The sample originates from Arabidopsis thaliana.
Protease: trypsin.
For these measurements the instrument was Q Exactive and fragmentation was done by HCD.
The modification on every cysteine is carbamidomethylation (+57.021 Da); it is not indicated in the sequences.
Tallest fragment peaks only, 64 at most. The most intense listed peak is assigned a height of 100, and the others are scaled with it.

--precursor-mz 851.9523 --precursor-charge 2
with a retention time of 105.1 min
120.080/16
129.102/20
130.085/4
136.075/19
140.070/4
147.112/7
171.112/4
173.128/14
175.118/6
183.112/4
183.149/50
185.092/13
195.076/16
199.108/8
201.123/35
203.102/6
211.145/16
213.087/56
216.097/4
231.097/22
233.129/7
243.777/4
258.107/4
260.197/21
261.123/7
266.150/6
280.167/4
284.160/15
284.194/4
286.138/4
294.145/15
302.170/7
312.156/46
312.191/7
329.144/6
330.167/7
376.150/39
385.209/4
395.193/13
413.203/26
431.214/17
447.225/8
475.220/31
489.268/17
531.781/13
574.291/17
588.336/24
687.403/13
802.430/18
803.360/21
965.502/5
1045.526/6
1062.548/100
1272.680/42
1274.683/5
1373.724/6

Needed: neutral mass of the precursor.
1701.890 Da, calculated as (m/z − 1.00728) × 2.

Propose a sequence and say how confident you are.
ETVTPIPYDVVNDLK - very strong, 99%

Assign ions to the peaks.
  129.102 y1-H2O
  130.085 y1-NH3
  136.075 imm. Y
  147.112 y1
  171.112 TP-CO internal
  173.128 TV-CO internal
  183.112 TV-H2O internal
  183.149 PI-CO internal
  199.108 TP internal
  201.123 TV internal
  203.102 a2
  211.145 PI internal
  213.087 b2-H2O
  231.097 b2
  233.129 PY-CO internal
  260.197 y2
  261.123 PY internal
  302.170 a3
  312.156 b3-H2O
  312.191 TPI internal
  329.144 VND internal
  330.167 b3
  376.150 PYD internal
  413.203 b4-H2O
  431.214 b4
  475.220 PYDV internal
  489.268 y4
  531.781 y9^2+
  574.291 PYDVV internal
  588.336 y5
  687.403 y6
  802.430 y7
  965.502 y8
  1045.526 y9-NH3
  1062.548 y9
  1272.680 y11
  1373.724 y12

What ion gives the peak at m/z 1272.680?
m/z 1272.680 = y11; the last 11 residues (PIPYDVVNDLK), charge 1+.

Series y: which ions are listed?
y1, y2, y4, y5, y6, y7, y8, y9, y11 and y12.

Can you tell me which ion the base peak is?
The identity of the m/z 1062.548 peak is y9: the last 9 residues (PYDVVNDLK), charge 1+.